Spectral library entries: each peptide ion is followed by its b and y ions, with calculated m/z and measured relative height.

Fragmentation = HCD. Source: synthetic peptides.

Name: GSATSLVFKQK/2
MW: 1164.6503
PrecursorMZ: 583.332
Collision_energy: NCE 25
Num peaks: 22
145.061 11 b2
147.113 26 y1
216.098 8 b3
275.171 30 y2
317.146 40 b4
381.747 1 y6^2+
403.266 34 y3
404.178 9 b5
425.263 14 y7^2+
475.787 79 y8^2+
511.306 86 y9^2+
517.262 17 b6
550.335 84 y4
554.822 23 y10^2+
616.330 19 b7
649.403 87 y5
762.487 53 y6
849.519 100 y7
891.493 6 b9
950.567 50 y8
1019.552 21 b10
1021.604 14 y9

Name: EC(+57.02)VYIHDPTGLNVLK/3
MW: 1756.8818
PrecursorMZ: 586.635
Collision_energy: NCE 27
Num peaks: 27
147.113 7 y1
260.197 7 y2
290.081 13 b2
293.700 1 y5^2+
359.265 1 y3
389.149 2 b3
421.261 9 y8^2+
459.195 2 b7^2+
473.308 6 y4
478.774 2 y9^2+
507.721 1 b8^2+
547.304 57 y10^2+
552.212 1 b4
603.846 41 y11^2+
643.414 23 y6
665.296 1 b5
685.377 100 y12^2+
700.319 2 b12^2+
734.912 68 y13^2+
744.461 6 y7
806.395 1 b14^2+
814.927 5 y14^2+
841.514 37 y8
917.382 1 b7
956.541 18 y9
1093.600 6 y10
1206.684 1 y11

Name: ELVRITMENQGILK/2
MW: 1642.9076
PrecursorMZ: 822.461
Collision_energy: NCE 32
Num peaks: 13
147.113 77 y1
260.197 87 y2
430.302 24 y4
498.303 19 b4
636.324 69 b11^2+
712.435 23 b6
843.476 23 b7
972.518 34 b8
1086.561 42 b9
1214.620 25 b10
1271.641 100 b11
1384.725 84 b12
1497.809 41 b13

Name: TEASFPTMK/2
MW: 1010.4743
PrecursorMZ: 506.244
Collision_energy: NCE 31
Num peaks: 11
147.113 5 y1
231.098 63 b2
278.153 10 y2
302.135 7 b3
355.681 1 y6^2+
379.201 4 y3
476.254 65 y4
623.322 15 y5
710.354 25 y6
781.391 100 y7
910.434 9 y8

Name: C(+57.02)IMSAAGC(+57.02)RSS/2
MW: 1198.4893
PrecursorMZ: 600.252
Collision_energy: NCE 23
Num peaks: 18
193.082 2 y2
274.122 69 b2
349.183 3 y3
405.162 22 b3
463.695 5 y9^2+
492.194 8 b4
504.215 3 b9^2+
509.214 4 y4
547.731 6 b10^2+
563.232 6 b5
566.235 36 y5
634.269 7 b6
637.272 44 y6
691.290 2 b7
708.309 28 y7
795.341 63 y8
926.382 100 y9
1039.466 2 y10

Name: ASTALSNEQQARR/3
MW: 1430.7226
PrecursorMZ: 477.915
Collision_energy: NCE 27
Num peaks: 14
159.076 9 b2
175.119 2 y1
260.124 2 b3
329.691 2 y5^2+
331.161 2 b4
394.212 1 y6^2+
444.245 1 b5
451.234 9 y7^2+
494.750 67 y8^2+
551.292 99 y9^2+
586.810 100 y10^2+
637.334 85 y11^2+
658.374 1 y5
680.850 24 y12^2+

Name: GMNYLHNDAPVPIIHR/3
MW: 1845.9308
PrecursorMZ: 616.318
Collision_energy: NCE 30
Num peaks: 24
175.119 9 y1
189.069 2 b2
303.112 2 b3
312.178 4 y2
318.203 32 y5^2+
416.264 1 y7^2+
425.262 16 y3
466.175 1 b4
473.198 1 b8^2+
508.716 2 b9^2+
538.346 10 y4
557.243 9 b10^2+
634.847 2 y11^2+
635.399 100 y5
716.318 3 b6
734.467 6 y6
829.942 3 y14^2+
831.520 16 y7
902.557 2 y8
945.388 7 b8
1016.425 28 b9
1113.478 1 b10
1131.627 1 y10
1212.547 6 b11

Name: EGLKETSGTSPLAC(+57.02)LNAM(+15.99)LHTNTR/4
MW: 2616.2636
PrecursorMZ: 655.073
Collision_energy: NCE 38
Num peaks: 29
175.119 42 y1
187.071 20 b2
276.167 14 y2
300.155 9 b3
314.662 16 y5^2+
390.210 33 y3
428.250 6 b4
444.721 13 y7^2+
480.240 20 y8^2+
491.257 92 y4
537.261 30 y9^2+
543.273 17 y14^3+
557.293 10 b5
593.803 23 y10^2+
628.316 100 y5
658.341 8 b6
673.819 38 y11^2+
709.337 60 y12^2+
741.400 66 y6
745.373 8 b7
765.879 16 y13^2+
802.394 9 b8
814.406 18 y14^2+
888.436 28 y7
903.442 14 b9
959.473 23 y8
990.474 18 b10
1073.516 30 y9
1186.600 13 y10

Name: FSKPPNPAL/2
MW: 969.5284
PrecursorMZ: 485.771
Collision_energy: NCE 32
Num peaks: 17
132.102 10 y1
203.139 5 y2
235.108 17 b2
279.158 4 b5^2+
300.192 34 y3
336.179 23 b6^2+
363.203 4 b3
384.706 36 b7^2+
414.235 1 y4
420.224 9 b8^2+
460.255 7 b4
511.287 4 y5
557.308 5 b5
608.340 51 y6
671.351 100 b6
736.435 27 y7
823.467 30 y8

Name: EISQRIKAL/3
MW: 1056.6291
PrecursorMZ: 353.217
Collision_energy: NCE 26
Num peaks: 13
132.102 9 y1
203.139 10 y2
243.134 1 b2
300.713 5 y5^2+
331.234 2 y3
364.742 11 y6^2+
408.259 100 y7^2+
428.256 1 b7^2+
444.318 1 y4
464.801 3 y8^2+
600.419 2 y5
728.478 1 y6
815.510 1 y7

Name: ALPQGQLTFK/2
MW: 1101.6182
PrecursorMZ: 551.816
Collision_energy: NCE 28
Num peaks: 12
147.113 1 y1
185.128 4 b2
294.181 1 y2
395.229 1 y3
411.229 1 y7^2+
459.756 100 y8^2+
508.313 1 y4
516.298 1 y9^2+
636.372 1 y5
693.393 9 y6
821.452 5 y7
918.504 18 y8

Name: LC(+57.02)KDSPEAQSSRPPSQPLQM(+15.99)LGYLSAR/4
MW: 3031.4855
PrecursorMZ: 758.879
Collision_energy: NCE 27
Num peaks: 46
175.119 4 y1
246.156 3 y2
274.122 8 b2
333.188 13 y3
390.224 2 y7^2+
415.689 4 b7^2+
446.272 15 y4
451.208 8 b8^2+
463.742 4 y8^2+
486.233 5 b13^3+
515.237 9 b9^2+
517.244 5 b4
527.771 11 y9^2+
547.595 2 b15^3+
558.753 3 b10^2+
590.281 12 b16^3+
604.276 6 b5
609.336 18 y5
610.661 13 y16^3+
622.632 7 b17^3+
632.840 34 y11^2+
660.327 2 b18^3+
666.357 73 y6
680.320 15 b12^2+
703.013 6 b19^3+
728.846 2 b13^2+
752.025 23 b20^3+
779.441 31 y7
789.719 2 b21^3+
820.888 9 b15^2+
830.371 7 b7
837.438 4 y15^2+
884.918 100 b16^2+
901.408 5 b8
915.488 6 y16^2+
920.464 3 y25^3+
926.476 27 y8
933.444 4 b17^2+
989.986 17 b18^2+
1002.520 9 y18^2+
1029.467 3 b9
1054.016 10 b19^2+
1054.535 36 y9
1127.533 9 b20^2+
1212.586 2 b22^2+
1264.672 3 y11

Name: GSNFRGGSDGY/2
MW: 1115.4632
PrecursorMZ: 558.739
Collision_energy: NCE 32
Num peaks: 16
145.061 12 b2
182.081 100 y1
239.103 52 y2
259.104 7 b3
354.130 4 y3
439.691 2 b9^2+
530.228 2 y10^2+
562.273 19 b5
619.295 8 b6
676.316 12 b7
711.306 22 y7
763.348 21 b8
858.374 31 y8
878.375 93 b9
935.397 82 b10
972.417 25 y9